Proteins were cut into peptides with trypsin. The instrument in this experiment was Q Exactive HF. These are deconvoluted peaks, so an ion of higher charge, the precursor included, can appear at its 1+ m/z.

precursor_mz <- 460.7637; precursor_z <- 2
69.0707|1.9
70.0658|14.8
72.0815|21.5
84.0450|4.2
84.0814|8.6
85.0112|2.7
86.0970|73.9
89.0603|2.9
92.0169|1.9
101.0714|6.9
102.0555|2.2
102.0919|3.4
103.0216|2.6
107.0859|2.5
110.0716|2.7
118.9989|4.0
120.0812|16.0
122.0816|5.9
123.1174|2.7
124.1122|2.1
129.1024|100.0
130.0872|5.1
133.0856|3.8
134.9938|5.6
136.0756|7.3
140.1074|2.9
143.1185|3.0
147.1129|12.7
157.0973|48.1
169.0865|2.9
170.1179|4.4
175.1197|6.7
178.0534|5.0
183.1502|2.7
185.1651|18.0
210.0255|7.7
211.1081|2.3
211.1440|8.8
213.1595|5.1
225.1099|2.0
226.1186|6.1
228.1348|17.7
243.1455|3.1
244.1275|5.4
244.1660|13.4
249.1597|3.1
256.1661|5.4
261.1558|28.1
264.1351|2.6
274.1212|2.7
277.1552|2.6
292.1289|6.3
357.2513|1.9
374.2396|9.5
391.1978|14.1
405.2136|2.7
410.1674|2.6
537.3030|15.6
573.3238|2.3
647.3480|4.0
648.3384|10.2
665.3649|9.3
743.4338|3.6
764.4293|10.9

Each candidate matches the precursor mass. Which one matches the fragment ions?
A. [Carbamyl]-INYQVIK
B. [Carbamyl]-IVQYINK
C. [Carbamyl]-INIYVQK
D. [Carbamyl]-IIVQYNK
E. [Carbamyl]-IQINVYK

Best fit: B
Compare the matched b and y ions: 4 for A, 8 for B, 5 for C, 4 for D and 3 for E.

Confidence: probable
Fragment annotation: 72.0815 (imm(V)), 84.0450 (imm(Q-NH3)), 84.0814 (imm(K-NH3)), 86.0970 (imm(L/I)), 101.0714 (imm(Q)), 129.1024 (a1), 130.0872 (y1-NH3), 136.0756 (imm(Y)), 147.1129 (y1), 157.0973 (b1), 228.1348 (int. VQ), 243.1455 (y2-H2O), 244.1275 (y2-NH3), 249.1597 (int. YI-CO), 256.1661 (b2), 261.1558 (y2), 264.1351 (int. QY-CO), 277.1552 (int. YI), 292.1289 (int. QY), 374.2396 (y3), 391.1978 (int. VQY), 405.2136 (int. QYI), 537.3030 (y4), 648.3384 (y5-NH3), 665.3649 (y5), 764.4293 (y6)